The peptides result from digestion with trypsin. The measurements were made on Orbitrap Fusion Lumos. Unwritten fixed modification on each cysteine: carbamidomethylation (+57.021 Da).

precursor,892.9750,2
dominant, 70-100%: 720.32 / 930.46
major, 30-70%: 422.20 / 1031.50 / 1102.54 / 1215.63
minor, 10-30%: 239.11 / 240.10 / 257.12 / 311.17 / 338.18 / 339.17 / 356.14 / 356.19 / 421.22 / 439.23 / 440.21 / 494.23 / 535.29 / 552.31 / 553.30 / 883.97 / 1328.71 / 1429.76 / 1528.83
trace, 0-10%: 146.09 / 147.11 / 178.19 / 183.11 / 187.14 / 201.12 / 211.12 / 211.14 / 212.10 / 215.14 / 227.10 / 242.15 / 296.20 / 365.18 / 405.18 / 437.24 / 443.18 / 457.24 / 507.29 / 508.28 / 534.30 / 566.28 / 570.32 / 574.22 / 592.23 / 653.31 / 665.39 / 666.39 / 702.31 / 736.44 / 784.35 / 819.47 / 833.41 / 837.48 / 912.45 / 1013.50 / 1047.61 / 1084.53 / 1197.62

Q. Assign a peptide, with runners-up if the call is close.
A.
1. QQVTILATPLPEESMK	almost certain

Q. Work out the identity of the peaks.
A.
y1: 147.11
internal VT-H2O: 183.11
internal TI-CO: 187.14
internal VT: 201.12
internal TI: 215.14
internal PE: 227.10
b2-H2O: 239.11
b2-NH3: 240.10
b2: 257.12
b3-H2O: 338.18
b3-NH3: 339.17
internal PEE: 356.14
b3: 356.19
y3: 365.18
internal PLPE: 437.24
b4-H2O: 439.23
b4-NH3: 440.21
internal PEES: 443.18
b4: 457.24
y4: 494.23
b5-H2O: 552.31
b5-NH3: 553.30
internal PLPEE: 566.28
b5: 570.32
internal PEESM: 574.22
internal PLPEES: 653.31
b6-H2O: 665.39
y6-H2O: 702.31
y6: 720.32
b7-H2O: 736.44
y7: 833.41
b8-H2O: 837.48
parent-H2O++: 883.97
y8-H2O: 912.45
y8: 930.46
y9-H2O: 1013.50
y9: 1031.50
b10-H2O: 1047.61
y10-H2O: 1084.53
y10: 1102.54
y11-H2O: 1197.62
y11: 1215.63
y12: 1328.71
y13: 1429.76
y14: 1528.83